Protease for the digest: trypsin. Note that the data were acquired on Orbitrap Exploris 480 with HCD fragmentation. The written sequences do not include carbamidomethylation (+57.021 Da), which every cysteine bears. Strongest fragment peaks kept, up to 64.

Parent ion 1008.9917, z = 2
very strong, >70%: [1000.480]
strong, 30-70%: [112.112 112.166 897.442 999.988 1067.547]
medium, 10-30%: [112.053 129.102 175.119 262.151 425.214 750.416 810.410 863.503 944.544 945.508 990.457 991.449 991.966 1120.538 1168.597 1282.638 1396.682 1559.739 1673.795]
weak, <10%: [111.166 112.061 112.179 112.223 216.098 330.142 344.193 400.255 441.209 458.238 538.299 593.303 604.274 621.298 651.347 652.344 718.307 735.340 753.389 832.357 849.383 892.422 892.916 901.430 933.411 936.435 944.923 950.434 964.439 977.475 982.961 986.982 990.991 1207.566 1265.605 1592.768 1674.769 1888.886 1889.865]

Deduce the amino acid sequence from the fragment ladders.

The precursor, m/z 1008.9917 with charge state 2+, has neutral mass 2015.969 Da.

y series, C-terminal end first, starting from the mass of water plus a proton (19.018):
y1 175.119: +156.101 = R
y2 262.151: +87.032 = S
y3 425.214: +163.063 = Y
y4 538.299: +113.085 = L/I
y5 652.344: +114.045 = N
y6 753.389: +101.045 = T
y7 810.410: +57.021 = G
y8 897.442: +87.032 = S
y10 1067.547: +170.105 = tentatively A + V, or G + L/I, order unknown
y11 1168.597: +101.050 = T
y12 1282.638: +114.041 = N
y13 1396.682: +114.044 = N
y14 1559.739: +163.057 = Y
y15 1673.795: +114.056 = N
y17 1888.886: +215.091 = tentatively N + T, or Q + S, order unknown
Delta mass, final y ion to intact peptide (MH+): 128.09 = K

b ladder (N-terminus first), start = proton (1.007):
b? 344.193: +343.186 = a gap, not read here
b? 458.238: +114.045 = N
b? 621.298: +163.060 = Y
b? 735.340: +114.042 = N
b? 849.383: +114.043 = N
b? 950.434: +101.051 = T
b? 1120.538: +170.104 = tentatively A + V, or G + L/I, order unknown
b? 1207.566: +87.028 = S
b? 1592.768: +385.202 = a gap, not read here
Gap between the last b ion and the whole peptide (MH+, less water): 406.20 = a gap, not read here

That gives K(215.091 Da)NYNNT(170.104 Da)SGTNLYSR; these steps do not settle the rest. L = Leu or Ile.

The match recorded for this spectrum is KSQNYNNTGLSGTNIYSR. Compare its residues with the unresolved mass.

215.091 Da is SQ, whose residues add up to 215.091.
170.104 Da is GL, whose residues add up to 170.106.
Whole peptide: calculated 2015.966 Da, measured 2015.969.

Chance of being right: 0.99
What each peak is: 175.119 (y1), 216.098 (int SQ), 262.151 (y2), 330.142 (int SQN), 344.193 (b3), 425.214 (y3), 441.209 (b4-NH3), 458.238 (b4), 538.299 (y4), 593.303 (a5), 604.274 (b5-NH3), 621.298 (b5), 652.344 (y5), 735.340 (b6), 753.389 (y6), 810.410 (y7), 832.357 (b7-NH3), 849.383 (b7), 892.422 (y16-H2O^2+), 892.916 (y16-NH3^2+), 897.442 (y8), 901.430 (y16^2+), 933.411 (b8-NH3), 936.435 (y17-NH3^2+), 950.434 (b8), 999.988 (prec-H2O^2+), 1000.480 (prec-NH3^2+), 1067.547 (y10), 1120.538 (b10), 1168.597 (y11), 1207.566 (b11), 1265.605 (y12-NH3), 1282.638 (y12), 1396.682 (y13), 1559.739 (y14), 1592.768 (b15), 1673.795 (y15), 1888.886 (y17)